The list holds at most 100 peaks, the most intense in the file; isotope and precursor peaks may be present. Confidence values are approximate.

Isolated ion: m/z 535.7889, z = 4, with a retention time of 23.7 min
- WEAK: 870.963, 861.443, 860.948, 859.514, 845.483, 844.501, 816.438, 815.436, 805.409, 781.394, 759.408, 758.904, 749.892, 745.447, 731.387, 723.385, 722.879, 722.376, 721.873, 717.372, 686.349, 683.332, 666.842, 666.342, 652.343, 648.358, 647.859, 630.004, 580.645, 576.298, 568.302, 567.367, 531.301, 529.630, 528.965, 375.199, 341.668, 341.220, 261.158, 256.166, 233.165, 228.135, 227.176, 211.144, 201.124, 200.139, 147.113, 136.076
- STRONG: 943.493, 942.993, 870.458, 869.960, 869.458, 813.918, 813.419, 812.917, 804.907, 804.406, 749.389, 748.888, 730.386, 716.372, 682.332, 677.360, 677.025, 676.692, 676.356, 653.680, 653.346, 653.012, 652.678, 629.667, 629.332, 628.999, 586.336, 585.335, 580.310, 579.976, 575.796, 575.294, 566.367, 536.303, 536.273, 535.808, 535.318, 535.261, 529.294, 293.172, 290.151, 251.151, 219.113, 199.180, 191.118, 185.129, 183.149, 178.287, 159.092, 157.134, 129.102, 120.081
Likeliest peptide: IAAFLQSDRFFKMPINNK 0.99
Precursor error: -1.6 ppm | Explained intensity: 69% | Backbone bonds with an ion: 12 of 17 | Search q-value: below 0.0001 | Protein match: Glutathione S-transferase Mu 5 (Gstm5, P48774) | Position in protein: 197-214 | Neutral mass: 2139.126 Da | Order not shown by the fragments: S7-D8, R9-K12, P14-I15
Interpreted peaks: {"653.012": "y16³⁺ isotope", "676.692": "y17³⁺ isotope", "652.678": "y16³⁺", "585.335": "y5", "676.356": "y17³⁺", "869.458": "y14²⁺", "653.346": "y16³⁺ 2nd isotope", "157.134": "a2", "185.129": "b2", "812.917": "y13²⁺", "677.025": "y17³⁺ 2nd isotope", "869.960": "y14²⁺ isotope", "813.419": "y13²⁺ isotope", "629.332": "y15³⁺ isotope", "120.081": "immonium F", "129.102": "y1-H2O", "628.999": "y15³⁺", "748.888": "y12²⁺", "191.118": "AF-CO internal", "749.389": "y12²⁺ isotope", "716.372": "y6", "870.458": "y14²⁺ 2nd isotope", "813.918": "y13²⁺ 2nd isotope", "629.667": "y15³⁺ 2nd isotope", "580.310": "y14³⁺ isotope", "183.149": "PI-CO internal", "219.113": "AF internal", "804.406": "y13-NH3²⁺", "579.976": "y14³⁺", "943.493": "y15²⁺ isotope", "677.360": "y17³⁺ 3rd isotope", "942.993": "y15²⁺", "653.680": "y16³⁺ 3rd isotope", "586.336": "y5 isotope", "293.172": "y5²⁺", "290.151": "AAF internal", "804.907": "y13-NH3²⁺ isotope", "211.144": "PI internal", "860.948": "y14-NH3²⁺", "647.859": "y10²⁺", "749.892": "y12²⁺ 2nd isotope", "228.135": "IN internal", "200.139": "IN-CO internal", "580.645": "y14³⁺ 2nd isotope", "147.113": "y1", "648.358": "y10²⁺ isotope", "261.158": "y2", "375.199": "y3", "630.004": "y15³⁺ 3rd isotope", "870.963": "y14²⁺ 3rd isotope", "256.166": "b3", "861.443": "y14-NH3²⁺ isotope", "717.372": "y6 isotope", "805.409": "y13-NH3²⁺ 2nd isotope"}

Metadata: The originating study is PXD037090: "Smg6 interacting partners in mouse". Species sampled: Mus musculus. Experimental condition: material: chromatoid body from testis; genotype: control (Smg6 floxed, Ngn3-Cre negative); extract: DDX4 immunoprecipitation (chromatoid body isolation). The peptides come from proteins digested with trypsin. Which instrument and fragmentation? LTQ Orbitrap Elite and HCD.